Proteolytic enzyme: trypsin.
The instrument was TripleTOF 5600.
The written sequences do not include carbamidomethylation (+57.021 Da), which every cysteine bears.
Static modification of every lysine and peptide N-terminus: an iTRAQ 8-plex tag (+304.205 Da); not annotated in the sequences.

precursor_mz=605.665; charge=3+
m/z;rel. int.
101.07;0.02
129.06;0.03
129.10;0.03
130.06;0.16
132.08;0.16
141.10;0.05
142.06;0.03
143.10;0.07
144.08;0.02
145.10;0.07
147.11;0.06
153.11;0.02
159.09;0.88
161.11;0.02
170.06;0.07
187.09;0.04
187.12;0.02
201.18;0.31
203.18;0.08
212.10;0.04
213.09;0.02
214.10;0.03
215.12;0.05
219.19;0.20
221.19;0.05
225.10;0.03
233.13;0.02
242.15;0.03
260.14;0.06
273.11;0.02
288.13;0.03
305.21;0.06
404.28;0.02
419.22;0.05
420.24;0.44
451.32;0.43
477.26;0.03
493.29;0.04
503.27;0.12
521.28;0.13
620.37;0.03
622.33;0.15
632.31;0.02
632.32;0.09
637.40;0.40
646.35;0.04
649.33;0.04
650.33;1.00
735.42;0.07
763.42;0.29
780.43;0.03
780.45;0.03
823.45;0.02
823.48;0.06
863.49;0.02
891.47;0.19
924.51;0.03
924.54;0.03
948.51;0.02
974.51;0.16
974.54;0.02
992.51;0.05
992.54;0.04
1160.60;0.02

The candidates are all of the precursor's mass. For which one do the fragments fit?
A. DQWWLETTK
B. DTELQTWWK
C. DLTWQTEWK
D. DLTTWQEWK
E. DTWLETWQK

Choose B, DTELQTWWK. b and y ions matched: 2 for A, 10 for B, 4 for C, 4 for D and 3 for E.

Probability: 99%
Peaks accounted for:
imm. Q: 101.07
imm. W: 159.09
int(LQ): 242.15
int(TW-CO): 260.14
int(TW): 288.13
tag ion: 305.21
b1: 420.24
y1: 451.32
a2: 493.29
b2-H2O: 503.27
b2: 521.28
y2-NH3: 620.37
a3: 622.33
b3-H2O: 632.32
y2: 637.40
b3: 650.33
a4: 735.42
b4: 763.42
y3: 823.48
b5: 891.47
y4: 924.51
b6-H2O: 974.51
b6: 992.51
b7-H2O: 1160.60